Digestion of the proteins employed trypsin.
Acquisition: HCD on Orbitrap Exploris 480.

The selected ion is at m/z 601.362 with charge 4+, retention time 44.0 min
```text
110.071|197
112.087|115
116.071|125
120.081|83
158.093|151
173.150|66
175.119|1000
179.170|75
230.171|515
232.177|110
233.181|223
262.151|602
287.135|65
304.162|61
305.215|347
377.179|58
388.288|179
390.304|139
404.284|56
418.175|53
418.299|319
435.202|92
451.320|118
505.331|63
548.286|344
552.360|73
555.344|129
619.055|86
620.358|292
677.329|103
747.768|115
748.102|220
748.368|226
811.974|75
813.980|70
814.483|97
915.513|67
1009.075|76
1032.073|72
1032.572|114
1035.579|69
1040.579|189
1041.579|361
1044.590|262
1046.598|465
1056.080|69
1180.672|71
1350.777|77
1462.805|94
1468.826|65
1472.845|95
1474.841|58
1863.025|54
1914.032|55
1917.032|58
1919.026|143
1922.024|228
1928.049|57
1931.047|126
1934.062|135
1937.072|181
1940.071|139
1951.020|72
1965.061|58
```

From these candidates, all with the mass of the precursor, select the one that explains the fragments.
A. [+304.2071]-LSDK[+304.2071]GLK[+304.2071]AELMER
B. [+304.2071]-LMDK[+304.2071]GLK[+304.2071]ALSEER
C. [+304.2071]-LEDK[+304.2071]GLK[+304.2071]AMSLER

A
Matches (b and y ions) = 14 for A, 3 for B and 3 for C.

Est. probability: 0.99
Peak assignments: 175.119 -> y1 | 304.162 -> y2 | 435.202 -> y3 | 548.286 -> y4 | 677.329 -> y5 | 748.368 -> y6 | 1180.672 -> y7 | 1350.777 -> y9 | 418.299 -> b1 | 505.331 -> b2 | 620.358 -> b3 | 555.344 -> b5²⁺ | 552.360 -> b7³⁺ | 619.055 -> b9³⁺ | 158.093 -> y1-NH3 | 287.135 -> y2-NH3 | 418.175 -> y3-NH3 | 390.304 -> a1 | 112.087 -> immonium R-NH3 | 305.215 -> whole tag